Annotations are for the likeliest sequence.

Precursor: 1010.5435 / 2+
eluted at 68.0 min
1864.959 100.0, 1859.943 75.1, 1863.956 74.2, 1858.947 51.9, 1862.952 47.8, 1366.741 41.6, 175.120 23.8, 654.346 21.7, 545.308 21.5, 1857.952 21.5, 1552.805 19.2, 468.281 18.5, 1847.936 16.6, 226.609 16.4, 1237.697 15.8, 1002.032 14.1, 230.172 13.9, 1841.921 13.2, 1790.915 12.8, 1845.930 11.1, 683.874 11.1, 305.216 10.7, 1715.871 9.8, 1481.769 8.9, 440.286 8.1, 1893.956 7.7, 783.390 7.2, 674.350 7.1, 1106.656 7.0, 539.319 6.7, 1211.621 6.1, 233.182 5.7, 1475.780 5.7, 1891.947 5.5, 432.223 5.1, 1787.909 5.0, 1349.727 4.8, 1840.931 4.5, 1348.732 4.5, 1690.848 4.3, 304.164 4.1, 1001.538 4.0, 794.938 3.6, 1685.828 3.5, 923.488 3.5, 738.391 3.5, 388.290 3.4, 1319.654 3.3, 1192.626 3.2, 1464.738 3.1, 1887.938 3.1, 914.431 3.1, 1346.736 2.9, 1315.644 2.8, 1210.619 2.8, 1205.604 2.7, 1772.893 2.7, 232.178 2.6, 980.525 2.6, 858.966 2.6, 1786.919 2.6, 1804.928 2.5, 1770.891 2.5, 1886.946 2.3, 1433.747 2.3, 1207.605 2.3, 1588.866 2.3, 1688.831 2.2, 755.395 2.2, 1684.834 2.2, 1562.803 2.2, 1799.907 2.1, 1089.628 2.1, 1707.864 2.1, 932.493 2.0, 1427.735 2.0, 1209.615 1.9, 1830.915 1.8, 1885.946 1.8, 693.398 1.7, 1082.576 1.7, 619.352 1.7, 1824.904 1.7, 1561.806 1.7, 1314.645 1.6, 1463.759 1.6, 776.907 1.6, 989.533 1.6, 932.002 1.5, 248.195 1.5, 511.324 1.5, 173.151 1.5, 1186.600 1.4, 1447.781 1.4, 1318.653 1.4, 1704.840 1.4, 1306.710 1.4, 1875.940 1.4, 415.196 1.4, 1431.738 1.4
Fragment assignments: 175.120 y1 +R, 304.164 y2 +E, 432.223 y3 +Q, 545.308 y4 +I, 674.350 y5 +E, 1106.656 y6 +K(tmtpro), 1237.697 y7 +M, 619.352 y7++, 1366.741 y8 +E, 683.874 y8++, 1481.769 y9 +D, 1552.805 y10 +A, 776.907 y10++, 468.281 b1 +(tmtpro)-Y, 539.319 b2 +A, 654.346 b3 +D, 783.390 b4 +E, 914.431 b5 +M, 1346.736 b6 +K(tmtpro), 1475.780 b7 +E, 738.391 b7++, 1588.866 b8 +I, 794.938 b8++, 858.966 b9++ +Q, 923.488 b10++ +E, 415.196 y3-NH3, 1089.628 y6-NH3, 1348.732 y8-H2O, 1463.759 y9-H2O, 1464.738 y9-NH3, 440.286 a1, 511.324 a2, 755.395 a4, 1447.781 a7, 1001.538 prec-H2O++, 1002.032 prec-NH3++, 693.398 internal EMK(tmtpro), 305.216 intact tag, 1349.727 y8-H2O M+1
Best hit: (tmtpro)-YADEMK(tmtpro)EIQER (99%)
Formula: C75[13C]14H144N18[15N]4O28S; Bond coverage: 10 of 10; Protein match: Transcriptional regulator protein Pur-beta (Purb, O35295); Residues: 287-297; Organism: Mus musculus

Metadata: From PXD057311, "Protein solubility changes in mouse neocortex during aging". The sample material stems from Mus musculus. Sample conditions: run type: fraction series; material: neocortex; fraction: basic pH fraction 54. Proteins were subjected to digestion with trypsin. Acquired on Orbitrap Exploris 480 with HCD.